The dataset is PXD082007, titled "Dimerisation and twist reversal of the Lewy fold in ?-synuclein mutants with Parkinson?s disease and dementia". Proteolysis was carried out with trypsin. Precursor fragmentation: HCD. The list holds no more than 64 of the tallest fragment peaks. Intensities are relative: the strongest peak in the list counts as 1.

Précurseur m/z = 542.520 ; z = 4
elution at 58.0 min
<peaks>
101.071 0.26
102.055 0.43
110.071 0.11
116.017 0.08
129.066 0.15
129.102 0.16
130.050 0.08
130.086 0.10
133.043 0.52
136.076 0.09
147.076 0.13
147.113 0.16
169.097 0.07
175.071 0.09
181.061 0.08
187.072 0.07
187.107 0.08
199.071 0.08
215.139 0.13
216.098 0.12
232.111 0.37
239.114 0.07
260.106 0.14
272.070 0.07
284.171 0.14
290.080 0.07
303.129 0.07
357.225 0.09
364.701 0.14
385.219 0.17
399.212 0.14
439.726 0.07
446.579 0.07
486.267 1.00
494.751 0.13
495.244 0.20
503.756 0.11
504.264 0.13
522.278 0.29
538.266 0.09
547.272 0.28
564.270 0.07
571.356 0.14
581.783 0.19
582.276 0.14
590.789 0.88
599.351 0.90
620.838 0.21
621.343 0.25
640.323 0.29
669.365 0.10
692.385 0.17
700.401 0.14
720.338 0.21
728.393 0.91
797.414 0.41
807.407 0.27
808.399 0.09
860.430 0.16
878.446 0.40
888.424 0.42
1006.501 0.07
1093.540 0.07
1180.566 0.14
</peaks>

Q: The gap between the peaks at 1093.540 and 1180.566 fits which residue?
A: Gap of 87.026 observed, consistent with residue mass 87.032 for serine (S).

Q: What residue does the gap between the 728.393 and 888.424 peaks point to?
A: The distance between the peaks is 160.031, which fits the residue mass of cysteine (C) with carbamidomethylation, 160.031.

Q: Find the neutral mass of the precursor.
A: The calculation (m/z − 1.00728) × 4 returns 2166.051 Da.

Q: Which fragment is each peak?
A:
147.113 → y1
284.171 → y2
385.219 → y3
522.278 → y4
621.343 → y5
692.385 → y6
807.407 → y7
878.446 → y8
439.726 → y8++
1006.501 → y9
503.756 → y9++
1093.540 → y10
547.272 → y10++
1180.566 → y11
590.789 → y11++
640.323 → y12++
720.338 → y13++
357.225 → b3
486.267 → b4
599.351 → b5
728.393 → b6
364.701 → b6++
888.424 → b7
129.102 → y1-H2O
130.086 → y1-NH3
504.264 → y4-H2O
860.430 → y8-H2O
494.751 → y9-H2O++
495.244 → y9-NH3++
581.783 → y11-H2O++
582.276 → y11-NH3++
571.356 → a5
700.401 → a6
538.266 → precursor-NH3++++
147.076 → int SS-CO
169.097 → int VS-H2O
175.071 → int SS
187.072 → int AN(deam)
187.107 → int VS
216.098 → int SQ
232.111 → int C(cam)V-CO
239.114 → int HT
260.106 → int C(cam)V
272.070 → int EC(cam)-H2O
290.080 → int EC(cam)
303.129 → int SSQ
101.071 → immonium Q
102.055 → immonium E
110.071 → immonium H
133.043 → immonium C(cam)

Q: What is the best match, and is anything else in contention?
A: RVTELEC(cam)VSSQAN(deam)AVHTHK (99%)

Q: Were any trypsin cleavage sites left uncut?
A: 1 skipped, after R1.